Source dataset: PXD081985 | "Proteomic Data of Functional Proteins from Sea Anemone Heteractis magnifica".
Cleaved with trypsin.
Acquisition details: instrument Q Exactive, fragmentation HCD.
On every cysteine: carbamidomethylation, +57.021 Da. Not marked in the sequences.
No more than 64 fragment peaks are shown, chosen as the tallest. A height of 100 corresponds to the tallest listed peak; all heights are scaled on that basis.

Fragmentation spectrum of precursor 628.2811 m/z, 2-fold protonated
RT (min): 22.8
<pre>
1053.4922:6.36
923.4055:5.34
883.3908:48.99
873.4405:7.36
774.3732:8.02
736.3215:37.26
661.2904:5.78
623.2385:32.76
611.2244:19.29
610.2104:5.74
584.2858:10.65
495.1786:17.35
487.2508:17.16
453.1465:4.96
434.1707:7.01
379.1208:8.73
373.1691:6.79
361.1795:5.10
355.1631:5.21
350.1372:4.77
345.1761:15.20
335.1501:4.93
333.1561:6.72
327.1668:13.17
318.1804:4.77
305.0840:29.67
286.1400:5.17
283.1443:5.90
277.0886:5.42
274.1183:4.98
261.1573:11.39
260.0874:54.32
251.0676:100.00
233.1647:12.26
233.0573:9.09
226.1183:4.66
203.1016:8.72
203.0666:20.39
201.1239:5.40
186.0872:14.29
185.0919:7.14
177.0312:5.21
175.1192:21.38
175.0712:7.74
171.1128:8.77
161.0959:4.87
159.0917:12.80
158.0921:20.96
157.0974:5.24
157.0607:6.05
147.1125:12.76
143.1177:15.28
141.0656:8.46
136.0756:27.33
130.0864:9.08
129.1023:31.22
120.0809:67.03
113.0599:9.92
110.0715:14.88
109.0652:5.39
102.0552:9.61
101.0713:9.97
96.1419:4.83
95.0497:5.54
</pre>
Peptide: SDGLFLQCCR
Estimated probability: 99%
Next best: -
PTMs: only the fixed ones; Chemical formula: C51H82N16O17S2; Calculated mass: 1254.5485 Da; Explained intensity: 41%; Backbone bonds with an ion: 8 of 9; Neutral mass: 1254.548 Da; Stretches of unproven order: S1-D2
What each peak is:
m/z 120.0809: immonium F
m/z 260.0874: b3
m/z 883.3908: y6
m/z 736.3215: y5
m/z 623.2385: y4
m/z 175.1192: y1
m/z 158.0921: y1-NH3
m/z 203.0666: b2
m/z 495.1786: y3
m/z 345.1761: a4
m/z 101.0713: immonium Q
m/z 175.0712: a2
m/z 373.1691: b4
m/z 1053.4922: y8
m/z 355.1631: b4-H2O
m/z 286.1400: internal DGL
m/z 335.1501: y2
m/z 318.1804: internal GLF